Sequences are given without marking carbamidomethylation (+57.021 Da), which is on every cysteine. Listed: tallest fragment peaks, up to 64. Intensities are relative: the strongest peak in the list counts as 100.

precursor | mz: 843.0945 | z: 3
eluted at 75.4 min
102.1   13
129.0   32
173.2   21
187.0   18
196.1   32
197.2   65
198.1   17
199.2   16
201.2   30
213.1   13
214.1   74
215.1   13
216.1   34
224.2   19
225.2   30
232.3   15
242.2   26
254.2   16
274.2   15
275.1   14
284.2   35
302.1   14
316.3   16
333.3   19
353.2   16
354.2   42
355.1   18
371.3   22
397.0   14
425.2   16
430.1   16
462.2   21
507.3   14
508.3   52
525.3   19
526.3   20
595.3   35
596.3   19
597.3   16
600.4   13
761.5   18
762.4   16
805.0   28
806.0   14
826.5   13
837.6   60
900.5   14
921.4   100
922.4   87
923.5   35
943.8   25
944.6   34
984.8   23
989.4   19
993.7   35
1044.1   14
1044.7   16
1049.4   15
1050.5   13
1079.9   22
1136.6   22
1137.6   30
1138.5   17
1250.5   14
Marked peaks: y3 = 333.3; y5 = 595.3; y8 = 921.4; y10 = 1136.6; y16+++ = 600.4; y17++ = 943.8; b2 = 242.2; b3 = 371.3; b2-H2O = 224.2; b2-NH3 = 225.2; b3-H2O = 353.2; b3-NH3 = 354.2; b4-NH3 = 425.2; b5-NH3 = 526.3; b8-H2O = 826.5; b9-H2O = 989.4; a2 or y2-H2O = 214.1; b5-H2O or y9++ = 525.3
Suggested sequence: QLEATVSDYGLTLSKPNDYVTGR, probability 90%
Mods: none; Chemical formula: C110H175N29O39; Precursor error: +0.6 ppm; Matched intensity: 32%; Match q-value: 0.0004

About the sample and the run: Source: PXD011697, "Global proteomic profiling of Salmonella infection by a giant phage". Sample species: Salmonella phage SPN3US. Experimental condition: material: cells; medium: M9CA medium with glucose. The digesting enzyme was trypsin. Spectra from Orbitrap Fusion Lumos. Fragment m/z values are accurate only to about 0.5.